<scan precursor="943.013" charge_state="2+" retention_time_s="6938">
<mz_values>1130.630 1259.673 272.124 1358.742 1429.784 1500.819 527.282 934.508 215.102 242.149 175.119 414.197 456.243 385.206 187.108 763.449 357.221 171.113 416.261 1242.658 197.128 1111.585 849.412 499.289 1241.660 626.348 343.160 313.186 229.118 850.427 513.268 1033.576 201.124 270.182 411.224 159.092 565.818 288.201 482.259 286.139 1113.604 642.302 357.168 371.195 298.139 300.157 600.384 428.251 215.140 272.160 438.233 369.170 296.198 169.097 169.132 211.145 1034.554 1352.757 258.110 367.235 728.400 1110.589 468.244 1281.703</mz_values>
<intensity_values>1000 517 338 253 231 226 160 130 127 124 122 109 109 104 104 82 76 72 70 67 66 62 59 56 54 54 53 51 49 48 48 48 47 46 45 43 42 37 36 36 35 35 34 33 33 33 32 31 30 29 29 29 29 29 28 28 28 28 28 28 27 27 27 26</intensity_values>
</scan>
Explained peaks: PV-CO internal = 169.132, GI internal = 171.113, y_1 = 175.119, a_2 = 187.108, PV internal = 197.128, VE-CO internal = 201.124, b_2 = 215.102, VE internal = 229.118, IQ internal = 242.149, VGI internal = 270.182, b_3 = 272.124, y_2 = 288.201, AVE internal = 300.157, AIQ internal = 313.186, AAVE internal = 371.195, b_4 = 385.206, y_3 = 416.261, a_5 = 428.251, b_5-H2O = 438.233, b_5 = 456.243, a_6 = 499.289, b_6 = 527.282, y_10²⁺ = 565.818, y_5 = 600.384, b_7 = 626.348, y_6 = 763.449, y_8 = 934.508, y_9 = 1033.576, y_10-NH3 = 1113.604, y_10 = 1130.630, y_11-H2O = 1241.660, y_11-H2O+i = 1242.658, y_11 = 1259.673, y_12 = 1358.742, y_13 = 1429.784, y_14 = 1500.819
Rank 1: DVGIAAVEPVGNYAIQIR
Posterior probability: 99%
Mods: none
Chemical formula: C84H137N23O26
Monoisotopic mass: 1884.0105 Da
Intensity explained: 81%
Bond coverage: 14 of 17
From protein: Gamma-butyrobetaine hydroxylase-like N-terminal domain-containing protein (Rmet_0370, Q1LRH0)
Residues: 65-82
Residues whose order the peaks leave open: D1-V2, G11-N12, A14-I15

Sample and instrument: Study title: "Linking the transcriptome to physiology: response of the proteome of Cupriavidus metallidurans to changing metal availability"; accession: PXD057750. Sample origin: Cupriavidus metallidurans CH34. Digestion of the proteins employed trypsin. MS2 spectra: HCD, acquired on Orbitrap Exploris 480.